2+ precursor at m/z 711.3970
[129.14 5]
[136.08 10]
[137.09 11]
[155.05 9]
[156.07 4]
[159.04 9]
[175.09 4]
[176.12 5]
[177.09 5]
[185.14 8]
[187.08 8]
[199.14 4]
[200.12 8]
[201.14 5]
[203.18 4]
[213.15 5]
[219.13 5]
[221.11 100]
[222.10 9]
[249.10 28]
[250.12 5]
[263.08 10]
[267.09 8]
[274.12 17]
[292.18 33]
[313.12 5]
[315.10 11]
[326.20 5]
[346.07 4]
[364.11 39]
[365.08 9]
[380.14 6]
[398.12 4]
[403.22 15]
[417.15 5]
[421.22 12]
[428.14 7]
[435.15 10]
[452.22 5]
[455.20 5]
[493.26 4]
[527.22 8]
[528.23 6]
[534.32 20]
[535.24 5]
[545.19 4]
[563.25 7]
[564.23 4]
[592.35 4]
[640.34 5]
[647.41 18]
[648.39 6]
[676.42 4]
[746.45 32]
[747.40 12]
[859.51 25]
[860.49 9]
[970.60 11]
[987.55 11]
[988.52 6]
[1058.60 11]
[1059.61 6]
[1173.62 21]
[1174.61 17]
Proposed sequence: TFDAQIVIIEHK(+8)
Probability: 0.99
Molecular formula: C59[13C]6H104N14[15N]2O19; Calculated monoisotopic mass: 1420.7806 Da; Precursor mass error: -0.8 ppm; From protein: Eukaryotic peptide chain release factor GTP-binding subunit ERF3A (GSPT1, P15170); Location: 392-403; Taxon: Homo sapiens; Measured neutral mass: 1420.779 Da; Stretches of unproven order: T1-F2
Peak identities:
[129.14 5] ?
[136.08 10] ?
[137.09 11] y1-H2O
[155.05 9] y1
[156.07 4] ?
[159.04 9] ?
[175.09 4] ?
[176.12 5] ?
[177.09 5] ?
[185.14 8] ?
[187.08 8] ?
[199.14 4] ?
[200.12 8] ?
[201.14 5] ?
[203.18 4] ?
[213.15 5] ?
[219.13 5] ?
[221.11 100] a2
[222.10 9] ?
[249.10 28] b2
[250.12 5] ?
[263.08 10] ?
[267.09 8] ?
[274.12 17] y2-H2O
[292.18 33] y2
[313.12 5] ?
[315.10 11] ?
[326.20 5] ?
[346.07 4] b3-H2O
[364.11 39] b3
[365.08 9] b3 isotope
[380.14 6] ?
[398.12 4] ?
[403.22 15] y3-H2O
[417.15 5] b4-H2O
[421.22 12] y3
[428.14 7] ?
[435.15 10] b4
[452.22 5] ?
[455.20 5] ?
[493.26 4] ?
[527.22 8] ?
[528.23 6] ?
[534.32 20] y4
[535.24 5] ?
[545.19 4] b5-H2O
[563.25 7] b5
[564.23 4] ?
[592.35 4] ?
[640.34 5] ?
[647.41 18] y5
[648.39 6] ?
[676.42 4] b6
[746.45 32] y6
[747.40 12] y6 isotope
[859.51 25] y7
[860.49 9] y7 isotope
[970.60 11] y8-NH3
[987.55 11] y8
[988.52 6] y8 isotope
[1058.60 11] y9
[1059.61 6] y9 isotope
[1173.62 21] y10
[1174.61 17] y10 isotope

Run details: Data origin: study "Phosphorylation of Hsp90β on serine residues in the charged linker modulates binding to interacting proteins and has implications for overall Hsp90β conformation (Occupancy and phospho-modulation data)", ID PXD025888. Sample source (organism): Homo sapiens. Acquired on Orbitrap Fusion. Fragment m/z values are accurate only to about 0.5.